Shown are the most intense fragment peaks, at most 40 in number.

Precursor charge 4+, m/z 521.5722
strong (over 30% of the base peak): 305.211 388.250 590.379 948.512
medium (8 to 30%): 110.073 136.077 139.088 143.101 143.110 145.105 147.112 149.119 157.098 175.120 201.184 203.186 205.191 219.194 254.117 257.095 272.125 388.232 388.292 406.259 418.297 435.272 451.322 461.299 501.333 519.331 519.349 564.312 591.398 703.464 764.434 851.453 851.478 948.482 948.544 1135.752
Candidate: (+304.21)-TLALK(+304.21)PSSLELFR
Certainty: almost certain, 99%
Chemical formula: C82[13C]14H163N23[15N]2O25
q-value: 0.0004
Protein: ELMO domain-containing protein (ELMO3, A0ABI7W8N7)
Species: Felis catus
Assignments: 175.120 (y1) | 272.125 (internal PSS) | 305.211 (tag ion) | 406.259 (b1) | 435.272 (y3) | 501.333 (b2-H2O) | 519.349 (b2) | 564.312 (y4) | 590.379 (b3) | 703.464 (b4) | 764.434 (y6) | 851.453 (y7) | 948.512 (y8) | 1135.752 (b5)

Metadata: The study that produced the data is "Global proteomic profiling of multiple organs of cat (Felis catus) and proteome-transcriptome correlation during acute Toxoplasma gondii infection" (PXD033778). The sample was obtained from Felis catus. Experimental condition: time: 7 days post-infection. The proteins had been digested by trypsin. The data come from TripleTOF 5600.